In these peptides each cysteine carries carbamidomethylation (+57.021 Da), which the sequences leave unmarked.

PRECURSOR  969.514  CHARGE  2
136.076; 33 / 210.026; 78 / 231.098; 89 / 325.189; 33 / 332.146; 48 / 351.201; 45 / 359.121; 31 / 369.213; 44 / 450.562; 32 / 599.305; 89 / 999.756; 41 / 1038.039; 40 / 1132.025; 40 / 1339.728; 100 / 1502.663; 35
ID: AGRFIGPHINLYPGLTPD
Estimated probability: 0.60
Close rivals: n/a
Precursor neutral mass: 1937.013 Da
Assigned peaks:
136.076; 33 immonium Y / 210.026; 78 unknown / 231.098; 89 y2 / 325.189; 33 unknown / 332.146; 48 y3 / 351.201; 45 unknown / 359.121; 31 unknown / 369.213; 44 int. PGLT / 450.562; 32 unknown / 599.305; 89 y6 / 999.756; 41 unknown / 1038.039; 40 unknown / 1132.025; 40 unknown / 1339.728; 100 b12 / 1502.663; 35 unknown

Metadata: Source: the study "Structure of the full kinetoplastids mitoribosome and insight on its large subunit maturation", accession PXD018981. Species in the dataset: Leishmania tarentolae and Trypanosoma cruzi cruzi. Cryo-EM study of mitoribosomes purified from the kinetoplastid parasites Leishmania tarentolae and Trypanosoma cruzi. Proteomics of the purified mitoribosome samples identifies their protein composition. The two species are analysed separately, without a treatment comparison. The protease here was trypsin. The peptides were measured on Q Exactive.